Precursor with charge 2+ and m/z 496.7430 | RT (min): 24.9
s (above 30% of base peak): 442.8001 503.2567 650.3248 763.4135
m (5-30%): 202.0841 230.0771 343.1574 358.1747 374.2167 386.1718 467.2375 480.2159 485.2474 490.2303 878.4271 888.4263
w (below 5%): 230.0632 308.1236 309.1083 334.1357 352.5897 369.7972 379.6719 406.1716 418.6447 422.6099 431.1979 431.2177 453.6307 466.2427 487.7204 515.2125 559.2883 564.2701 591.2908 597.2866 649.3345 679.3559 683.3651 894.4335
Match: NDLFQ[Deamidated]GAAR
Confidence: firm
Modifications: deamidation on Q5
Calculated monoisotopic mass: 991.4723 Da
Backbone bonds with an ion: 5 of 8
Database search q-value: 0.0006
Source protein: Elongation factor Ts (tsf, B8GWS2)
Protein positions: 90-98
Residues whose order the peaks leave open: G6-R9
Assigned peaks: a2+ = 202.0841, b2+ = 230.0771, b3+ = 343.1574, y4+ = 374.2167, b4+ = 490.2303, y5+ = 503.2567, y6+ = 650.3248, y7+ = 763.4135, y8+ = 878.4271

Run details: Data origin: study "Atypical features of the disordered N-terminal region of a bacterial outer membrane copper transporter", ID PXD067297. The origin of the sample is Caulobacter vibrioides NA1000. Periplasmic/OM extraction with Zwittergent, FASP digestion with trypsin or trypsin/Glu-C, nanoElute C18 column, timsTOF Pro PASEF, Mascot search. Recorded for this sample: strain: NA1000; medium: PYE. The digestion used trypsin. Which instrument? timsTOF Pro.